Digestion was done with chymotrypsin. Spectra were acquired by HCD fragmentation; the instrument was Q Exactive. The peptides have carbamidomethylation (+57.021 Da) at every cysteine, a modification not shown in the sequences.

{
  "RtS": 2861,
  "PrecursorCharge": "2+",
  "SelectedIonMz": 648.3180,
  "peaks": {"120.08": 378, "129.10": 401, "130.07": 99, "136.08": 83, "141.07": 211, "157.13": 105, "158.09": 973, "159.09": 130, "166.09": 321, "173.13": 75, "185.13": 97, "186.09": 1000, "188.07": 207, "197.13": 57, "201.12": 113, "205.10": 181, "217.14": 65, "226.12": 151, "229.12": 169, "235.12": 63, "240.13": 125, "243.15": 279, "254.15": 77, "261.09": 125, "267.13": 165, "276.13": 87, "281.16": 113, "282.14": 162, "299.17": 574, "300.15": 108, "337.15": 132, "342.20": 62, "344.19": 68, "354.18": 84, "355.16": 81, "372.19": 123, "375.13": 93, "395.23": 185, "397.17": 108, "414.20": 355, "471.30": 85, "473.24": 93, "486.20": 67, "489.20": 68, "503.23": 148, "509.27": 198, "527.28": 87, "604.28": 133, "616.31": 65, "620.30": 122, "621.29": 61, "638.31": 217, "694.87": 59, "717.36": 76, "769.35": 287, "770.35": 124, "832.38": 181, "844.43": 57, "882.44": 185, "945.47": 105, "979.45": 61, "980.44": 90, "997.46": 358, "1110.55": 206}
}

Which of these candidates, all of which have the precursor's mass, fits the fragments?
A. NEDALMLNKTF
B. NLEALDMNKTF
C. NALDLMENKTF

Which one? C, NALDLMENKTF. The matched b and y ions number 4 for A, 4 for B and 13 for C.

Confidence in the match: 99%
Assigned peaks: 166.09 is y1 +F | 267.13 is y2 +T | 395.23 is y3 +K | 509.27 is y4 +N | 638.31 is y5 +E | 769.35 is y6 +M | 882.44 is y7 +L | 997.46 is y8 +D | 1110.55 is y9 +L | 186.09 is b2 +NA | 299.17 is b3 +L | 414.20 is b4 +D | 527.28 is b5 +L | 620.30 is y5-H2O | 621.29 is y5-NH3 | 979.45 is y8-H2O | 980.44 is y8-NH3 | 281.16 is b3-H2O | 282.14 is b3-NH3 | 397.17 is b4-NH3 | 770.35 is b7-NH3 | 158.09 is a2 | 157.13 is int AL-CO | 185.13 is int AL | 201.12 is int LD-CO | 229.12 is int LD | 243.15 is int NK | 261.09 is int ME | 342.20 is int LDL | 344.19 is int NKT | 354.18 is int ENK-H2O | 372.19 is int ENK | 375.13 is int MEN | 473.24 is int ENKT | 489.20 is int DLME | 503.23 is int MENK | 120.08 is imm. F